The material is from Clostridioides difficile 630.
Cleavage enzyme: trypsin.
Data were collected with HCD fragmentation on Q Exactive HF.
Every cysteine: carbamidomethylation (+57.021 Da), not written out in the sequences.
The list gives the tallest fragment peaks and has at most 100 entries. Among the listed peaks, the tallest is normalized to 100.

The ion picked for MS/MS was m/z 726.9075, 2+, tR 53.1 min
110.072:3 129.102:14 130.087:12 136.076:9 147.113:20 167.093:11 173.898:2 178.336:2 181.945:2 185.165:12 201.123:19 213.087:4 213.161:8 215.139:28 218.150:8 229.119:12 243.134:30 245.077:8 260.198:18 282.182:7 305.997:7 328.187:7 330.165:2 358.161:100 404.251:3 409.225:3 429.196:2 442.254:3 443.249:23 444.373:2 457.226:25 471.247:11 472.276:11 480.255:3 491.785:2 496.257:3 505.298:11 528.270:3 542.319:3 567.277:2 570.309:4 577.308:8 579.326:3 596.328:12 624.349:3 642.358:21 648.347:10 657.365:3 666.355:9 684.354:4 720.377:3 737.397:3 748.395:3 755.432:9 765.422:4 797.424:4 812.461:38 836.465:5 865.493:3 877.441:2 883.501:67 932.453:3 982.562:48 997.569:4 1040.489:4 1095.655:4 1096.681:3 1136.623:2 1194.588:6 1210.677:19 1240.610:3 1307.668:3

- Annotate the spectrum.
  110.072 H immonium | 129.102 y1-H2O | 130.087 y1-NH3 | 147.113 y1 | 185.165 internal IV-CO | 201.123 y2-NH3 | 213.161 internal IV | 215.139 a2 | 218.150 y2 | 229.119 internal DI | 243.134 b2 | 245.077 internal ED | 328.187 internal DIV | 330.165 a3 | 358.161 b3 | 404.251 y4 | 442.254 y9++ | 443.249 a4 | 471.247 b4 | 491.785 y10++ | 505.298 y5 | 542.319 a5 | 570.309 b5 | 624.349 y6-H2O | 642.358 y6 | 755.432 y7 | 812.461 y8 | 865.493 y9-H2O | 883.501 y9 | 982.562 y10 | 1095.655 y11 | 1210.677 y12

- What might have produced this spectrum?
  IEDIVAGIHTSVAK, probability 99%

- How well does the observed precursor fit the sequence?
  Computed m/z 726.9065, giving +1.4 ppm error.

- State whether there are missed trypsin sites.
  There are none.